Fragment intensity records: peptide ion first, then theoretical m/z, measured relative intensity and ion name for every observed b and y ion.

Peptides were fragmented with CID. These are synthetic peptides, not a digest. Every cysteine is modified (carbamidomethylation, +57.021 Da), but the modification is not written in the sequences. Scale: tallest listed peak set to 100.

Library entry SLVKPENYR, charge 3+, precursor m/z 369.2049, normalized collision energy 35
1. 169.595	1 "y2(2+)"
2. 175.119	1 "y1"
3. 201.123	11 "b2"
4. 226.616	1 "y3(2+)"
5. 263.173	1 "b5(2+)"
6. 291.138	1 "y4(2+)"
7. 300.192	1 "b3"
8. 327.695	1 "b6(2+)"
9. 338.182	1 "y2"
10. 339.664	1 "y5(2+)"
11. 403.711	5 "y6(2+)"
12. 453.246	100 "y7(2+)"
13. 466.248	1 "b8(2+)"
14. 509.788	1 "y8(2+)"
15. 525.340	1 "b5"
16. 581.268	1 "y4"
17. 654.382	1 "b6"
18. 678.321	5 "y5"

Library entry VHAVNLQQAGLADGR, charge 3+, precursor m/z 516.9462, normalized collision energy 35
1. 154.589	1 "b3(2+)"
2. 174.087	1 "y3(2+)"
3. 175.119	3 "y1"
4. 204.124	1 "b4(2+)"
5. 209.606	1 "y4(2+)"
6. 232.140	6 "y2"
7. 237.135	1 "b2"
8. 261.145	1 "b5(2+)"
9. 266.148	3 "y5(2+)"
10. 294.659	2 "y6(2+)"
11. 308.172	1 "b3"
12. 317.687	5 "b6(2+)"
13. 330.177	4 "y7(2+)"
14. 347.167	16 "y3"
15. 381.716	23 "b7(2+)"
16. 394.206	10 "y8(2+)"
17. 407.240	2 "b4"
18. 418.204	44 "y4"
19. 445.746	40 "b8(2+)"
20. 458.236	14 "y9(2+)"
21. 481.264	100 "b9(2+)"
22. 509.775	10 "b10(2+)"
23. 514.778	1 "y10(2+)"
24. 521.283	3 "b5"
25. 531.289	16 "y5"
26. 566.317	62 "b11(2+)"
27. 571.799	2 "y11(2+)"
28. 588.310	83 "y6"
29. 601.836	32 "b12(2+)"
30. 621.333	2 "y12(2+)"
31. 634.367	7 "b6"
32. 656.852	2 "y13(2+)"
33. 659.347	35 "y7"
34. 659.349	35 "b13(2+)"
35. 687.860	6 "b14(2+)"
36. 725.381	1 "y14(2+)"
37. 762.426	12 "b7"
38. 787.406	22 "y8"
39. 890.484	4 "b8"
40. 915.464	1 "y9"
41. 961.521	1 "b9"
42. 1018.543	2 "b10"
43. 1028.548	1 "y10"

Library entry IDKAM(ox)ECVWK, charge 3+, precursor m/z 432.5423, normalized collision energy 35
1. 147.113	1 "y1"
2. 216.634	1 "y3(2+)"
3. 229.118	3 "b2"
4. 288.147	1 "b5(2+)"
5. 296.649	1 "y4(2+)"
6. 333.192	3 "y2"
7. 352.668	1 "b6(2+)"
8. 357.213	1 "b3"
9. 361.171	1 "y5(2+)"
10. 428.250	1 "b4"
11. 432.261	1 "y3"
12. 470.207	1 "y7(2+)"
13. 482.217	1 "b8(2+)"
14. 534.254	30 "y8(2+)"
15. 575.257	3 "b9(2+)"
16. 575.286	3 "b5"
17. 591.768	100 "y9(2+)"
18. 592.291	83 "y4"
19. 704.328	1 "b6"
20. 721.334	1 "y5"
21. 864.359	1 "b7"
22. 868.369	1 "y6"
23. 939.406	1 "y7"
24. 963.427	1 "b8"

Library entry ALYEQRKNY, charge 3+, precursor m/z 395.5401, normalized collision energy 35
1. 182.081	1 "y1"
2. 185.128	7 "b2"
3. 290.664	1 "y4(2+)"
4. 296.124	1 "y2"
5. 348.192	1 "b3"
6. 354.693	1 "y5(2+)"
7. 381.201	1 "b6(2+)"
8. 419.214	2 "y6(2+)"
9. 424.219	1 "y3"
10. 445.248	1 "b7(2+)"
11. 477.234	1 "b4"
12. 500.746	100 "y7(2+)"
13. 557.288	3 "y8(2+)"
14. 708.379	1 "y5"
15. 837.421	1 "y6"